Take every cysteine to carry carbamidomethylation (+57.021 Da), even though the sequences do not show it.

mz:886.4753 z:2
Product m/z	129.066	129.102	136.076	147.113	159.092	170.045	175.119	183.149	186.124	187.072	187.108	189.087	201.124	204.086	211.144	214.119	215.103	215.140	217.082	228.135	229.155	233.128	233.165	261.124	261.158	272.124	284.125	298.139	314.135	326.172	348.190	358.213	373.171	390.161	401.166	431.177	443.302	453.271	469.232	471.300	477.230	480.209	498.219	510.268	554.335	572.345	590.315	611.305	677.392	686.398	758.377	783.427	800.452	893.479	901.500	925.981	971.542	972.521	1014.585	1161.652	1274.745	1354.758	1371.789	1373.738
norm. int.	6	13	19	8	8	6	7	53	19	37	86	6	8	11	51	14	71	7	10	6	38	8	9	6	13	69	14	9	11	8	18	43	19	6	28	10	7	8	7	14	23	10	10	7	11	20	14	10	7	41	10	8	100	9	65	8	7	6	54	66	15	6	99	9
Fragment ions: {"y1": 147.113, "y2": 261.158, "y3": 348.190, "y4": 477.230, "y5": 590.315, "y7": 800.452, "y8": 901.500, "y9": 1014.585, "y10": 1161.652, "y11": 1274.745, "y12": 1371.789, "y12²⁺": 686.398, "b2": 215.103, "b3": 272.124, "b4": 401.166, "b5": 498.219, "b6": 611.305, "b7": 758.377, "y1-H2O": 129.102, "y7-NH3": 783.427, "y12-NH3": 1354.758, "y12-H2O²⁺": 677.392, "b5-H2O": 480.209, "a2": 187.108, "a4": 373.171, "int PL-CO": 183.149, "int GE": 187.072, "int ES-CO": 189.087, "int PL": 211.144, "int LT": 215.140, "int ES": 217.082, "int GEP": 284.125, "int PLF": 358.213, "int PLIE": 453.271, "int PLFL": 471.300, "int PLFLT": 572.345}
Sequence: DVGEPLFLTPLIESNK [99%]
Elemental formula: C81H130N18O26; Monoisotopic mass: 1770.9404 Da; Bond coverage: 13 of 15; Protein: Carboxypeptidase (PSYICH_LOCUS1623, A0A9P0G8G1); Position in protein: 38-53; Order not shown by the fragments: D1-V2, P10-L11

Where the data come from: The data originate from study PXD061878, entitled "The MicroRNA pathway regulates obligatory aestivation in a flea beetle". The origin of the sample is Psylliodes chrysocephalus. Experimental condition: material: whole body, adult females (pool of 4). Cleaved with trypsin. For these measurements the instrument was Q Exactive and fragmentation was done by HCD.